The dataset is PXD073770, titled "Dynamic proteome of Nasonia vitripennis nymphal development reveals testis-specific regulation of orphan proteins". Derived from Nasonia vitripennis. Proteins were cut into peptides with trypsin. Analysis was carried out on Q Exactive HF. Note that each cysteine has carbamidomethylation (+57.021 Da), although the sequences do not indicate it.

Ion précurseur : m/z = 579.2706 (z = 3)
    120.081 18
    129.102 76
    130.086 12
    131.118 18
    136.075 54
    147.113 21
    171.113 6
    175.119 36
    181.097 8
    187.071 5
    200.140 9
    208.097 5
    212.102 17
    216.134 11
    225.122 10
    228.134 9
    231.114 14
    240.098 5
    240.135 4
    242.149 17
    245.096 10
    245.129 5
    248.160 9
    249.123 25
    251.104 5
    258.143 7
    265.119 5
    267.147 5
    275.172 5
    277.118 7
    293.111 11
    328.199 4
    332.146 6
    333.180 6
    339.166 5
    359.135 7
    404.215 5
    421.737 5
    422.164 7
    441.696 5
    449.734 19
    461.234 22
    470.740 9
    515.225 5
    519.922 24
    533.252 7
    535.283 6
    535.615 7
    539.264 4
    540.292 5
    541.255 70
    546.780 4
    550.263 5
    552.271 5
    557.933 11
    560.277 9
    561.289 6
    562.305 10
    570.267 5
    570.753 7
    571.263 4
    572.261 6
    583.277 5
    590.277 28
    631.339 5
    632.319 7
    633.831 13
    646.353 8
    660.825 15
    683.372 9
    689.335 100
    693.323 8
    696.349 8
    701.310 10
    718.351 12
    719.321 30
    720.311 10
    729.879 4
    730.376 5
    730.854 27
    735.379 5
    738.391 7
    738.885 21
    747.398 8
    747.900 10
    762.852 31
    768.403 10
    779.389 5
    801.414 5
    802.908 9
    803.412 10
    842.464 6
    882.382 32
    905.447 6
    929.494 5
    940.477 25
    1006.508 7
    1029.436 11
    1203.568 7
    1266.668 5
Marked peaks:
175.119: y1 +R
550.263: y4 +PYD
718.351: y6 +PA
632.319: y10^2
660.825: y11^2 +G
689.335: y12^2 +G
762.852: y13^2 +M[+15.9949]
541.255: y14^3 +P
212.102: b3 +GGP
359.135: b4 +M[+15.9949]
730.854: y13-CH4SO^2
557.933: p-CH4SO^3
120.081: F immonium
136.075: Y immonium
ID: GGPM[+15.9949]GGFNQRPAPYDR [90%]
Chemical formula: C74H110N24O23S
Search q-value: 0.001
From protein: RRM domain-containing protein (100115988, A0A7M7H952)
Observed mass: 1734.790 Da
Residues whose order the peaks leave open: F7-R10, P11-A12, P13-D15